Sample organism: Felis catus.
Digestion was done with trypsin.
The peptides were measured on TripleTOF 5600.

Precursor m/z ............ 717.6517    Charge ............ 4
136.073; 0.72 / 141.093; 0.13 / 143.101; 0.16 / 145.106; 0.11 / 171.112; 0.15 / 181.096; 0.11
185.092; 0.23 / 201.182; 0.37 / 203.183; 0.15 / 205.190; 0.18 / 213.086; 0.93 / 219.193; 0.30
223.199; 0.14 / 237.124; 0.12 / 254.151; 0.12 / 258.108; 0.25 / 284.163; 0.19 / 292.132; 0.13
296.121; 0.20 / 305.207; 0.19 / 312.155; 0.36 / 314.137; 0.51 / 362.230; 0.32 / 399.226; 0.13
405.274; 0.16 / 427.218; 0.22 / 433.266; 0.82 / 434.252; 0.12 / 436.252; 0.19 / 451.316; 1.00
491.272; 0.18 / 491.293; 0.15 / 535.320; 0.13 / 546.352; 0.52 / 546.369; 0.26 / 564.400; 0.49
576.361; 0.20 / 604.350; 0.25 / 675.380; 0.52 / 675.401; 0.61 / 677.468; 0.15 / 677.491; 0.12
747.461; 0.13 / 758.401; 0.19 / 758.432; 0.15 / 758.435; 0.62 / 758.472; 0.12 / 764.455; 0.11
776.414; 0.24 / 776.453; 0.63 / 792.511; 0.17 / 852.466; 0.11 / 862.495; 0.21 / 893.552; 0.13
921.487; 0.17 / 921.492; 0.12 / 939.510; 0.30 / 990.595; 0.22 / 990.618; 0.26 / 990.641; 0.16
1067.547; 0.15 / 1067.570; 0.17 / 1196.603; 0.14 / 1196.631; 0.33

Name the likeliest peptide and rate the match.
{"[+304.2054]-GAIETYQEVASLPDVPTDLLK[+304.2054]": "high, 99%"}

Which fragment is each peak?
| m/z | ion |
|---|---|
| 451.316 | y1 +K[+304.2054] |
| 564.400 | y2 +L |
| 677.491 | y3 +L |
| 792.511 | y4 +D |
| 893.552 | y5 +T |
| 990.618 | y6 +P |
| 362.230 | b1 +[+304.2054]-G |
| 433.266 | b2 +A |
| 546.352 | b3 +I |
| 675.401 | b4 +E |
| 776.453 | b5 +T |
| 939.510 | b6 +Y |
| 1067.570 | b7 +Q |
| 1196.603 | b8 +E |
| 758.435 | b5-H2O |
| 921.492 | b6-H2O |
| 405.274 | a2 |
| 171.112 | internal-VA |
| 185.092 | internal-PD-CO |
| 213.086 | internal-PD |
| 258.108 | internal-QE |
| 312.155 | internal-PDV |
| 427.218 | internal-PTDL |
| 136.073 | Y immonium |